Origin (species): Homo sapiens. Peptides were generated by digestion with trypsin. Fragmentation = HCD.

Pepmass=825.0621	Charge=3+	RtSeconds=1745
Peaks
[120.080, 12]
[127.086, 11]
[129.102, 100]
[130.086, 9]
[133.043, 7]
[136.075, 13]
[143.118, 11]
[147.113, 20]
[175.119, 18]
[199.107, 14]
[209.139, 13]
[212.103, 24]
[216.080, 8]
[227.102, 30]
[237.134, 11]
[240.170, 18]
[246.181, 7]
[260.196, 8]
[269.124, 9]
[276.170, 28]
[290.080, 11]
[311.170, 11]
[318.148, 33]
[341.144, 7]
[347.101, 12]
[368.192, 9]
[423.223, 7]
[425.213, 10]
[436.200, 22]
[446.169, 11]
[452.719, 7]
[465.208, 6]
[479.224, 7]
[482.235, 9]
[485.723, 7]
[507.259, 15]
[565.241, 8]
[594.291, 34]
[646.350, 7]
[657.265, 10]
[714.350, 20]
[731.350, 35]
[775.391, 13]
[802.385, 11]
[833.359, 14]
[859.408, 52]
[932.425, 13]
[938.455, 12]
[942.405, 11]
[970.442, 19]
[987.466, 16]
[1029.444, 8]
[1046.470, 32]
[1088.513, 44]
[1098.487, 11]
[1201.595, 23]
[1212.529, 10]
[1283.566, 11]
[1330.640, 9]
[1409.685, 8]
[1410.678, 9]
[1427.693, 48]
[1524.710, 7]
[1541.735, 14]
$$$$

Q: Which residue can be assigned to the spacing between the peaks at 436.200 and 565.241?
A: Gap: 129.041 | Match: glutamate (E) | Residue mass: 129.043

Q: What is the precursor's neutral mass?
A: It is 2472.164 Da, since (m/z − 1.00728) × 3 gives that value.

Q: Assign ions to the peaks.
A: y1 +K 147.113; y2 +L 260.196; y4 +SC[+57.0215] 507.259; y5 +S 594.291; y6 +H 731.350; y7 +A 802.385; y8 +G 859.408; y9 +Q 987.466; y10 +T 1088.513; y11 +L 1201.595; y12 +E 1330.640; y13 +P 1427.693; y13 2+ 714.350; y14 +N 1541.735; b2 +FK 276.170; b3 +C[+57.0215] 436.200; b4 +E 565.241; b7 +GPN 833.359; b8 +V 932.425; b9 +N 1046.470; y1-H2O 129.102; y1-NH3 130.086; y9-NH3 970.442; y9-NH3 2+ 485.723; y13-H2O 1409.685; y13-NH3 1410.678; y14-NH3 1524.710; b9-NH3 1029.444; b20-H2O 2+ 1098.487; int PE-CO 199.107; int PN 212.103; int PE 227.102; int GPN 269.124; int C[+57.0215]E 290.080; int PNV 311.170; int NPE 341.144; int C[+57.0215]EG 347.101; int GPNV 368.192; int PNVN 425.213; imm F 120.080; imm C(cam) 133.043

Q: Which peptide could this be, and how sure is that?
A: FKC[+57.0215]EGPNVNPELTQGAHSSC[+57.0215]LK
Match confidence: 0.99
Lower-ranked matches: none close

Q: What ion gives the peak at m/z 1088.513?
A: m/z 1088.513 is due to y10, that is, the last 10 residues (TQGAHSSCLK), charge 1+.

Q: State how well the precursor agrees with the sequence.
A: The deviation from the calculated m/z of 825.0581 is +4.8 ppm.

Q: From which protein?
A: Coiled-coil domain-containing protein 141 (CCDC141, Q6ZP82), residues 198 to 219.

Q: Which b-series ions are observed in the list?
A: b2, b3, b4, b7, b8 and b9.